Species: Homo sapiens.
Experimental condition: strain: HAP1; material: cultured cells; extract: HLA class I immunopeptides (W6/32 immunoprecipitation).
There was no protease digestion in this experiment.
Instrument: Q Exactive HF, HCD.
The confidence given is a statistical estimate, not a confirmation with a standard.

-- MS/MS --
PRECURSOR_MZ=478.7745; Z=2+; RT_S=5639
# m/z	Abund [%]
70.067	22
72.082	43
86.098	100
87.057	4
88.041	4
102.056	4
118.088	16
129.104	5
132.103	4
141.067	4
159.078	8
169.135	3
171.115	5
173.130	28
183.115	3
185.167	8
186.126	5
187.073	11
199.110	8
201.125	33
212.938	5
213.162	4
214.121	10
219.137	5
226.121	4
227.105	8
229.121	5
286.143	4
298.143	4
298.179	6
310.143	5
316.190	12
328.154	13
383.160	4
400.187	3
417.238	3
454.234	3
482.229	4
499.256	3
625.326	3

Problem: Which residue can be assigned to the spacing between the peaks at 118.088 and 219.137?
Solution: Subtraction gives 101.049, which matches the residue mass of threonine (T) (101.048).

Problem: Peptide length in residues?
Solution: The peptide is 9 residues long.

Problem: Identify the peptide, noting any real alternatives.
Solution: SLLPETPTV - confident, 99%

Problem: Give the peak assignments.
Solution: {"immonium P": 70.067, "immonium V": 72.082, "immonium L/I": 86.098, "immonium E": 102.056, "y1": 118.088, "internal-TP-CO": 171.115, "a2": 173.130, "b2-H2O": 183.115, "internal-TP": 199.110, "b2": 201.125, "y2": 219.137, "internal-PE": 227.105, "y3-H2O": 298.179, "internal-PET-H2O": 310.143, "y3": 316.190, "internal-PET": 328.154, "y4": 417.238, "y6-H2O": 625.326}

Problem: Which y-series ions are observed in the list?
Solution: y1, y2, y3 and y4.

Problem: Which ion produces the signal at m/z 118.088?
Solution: You are looking at y1 at m/z 118.088, which corresponds to the last residue (V), charge 1+.

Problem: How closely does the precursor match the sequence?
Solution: Referenced to the computed m/z of 478.7686, the error is +12.4 ppm.

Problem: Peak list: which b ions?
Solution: b2.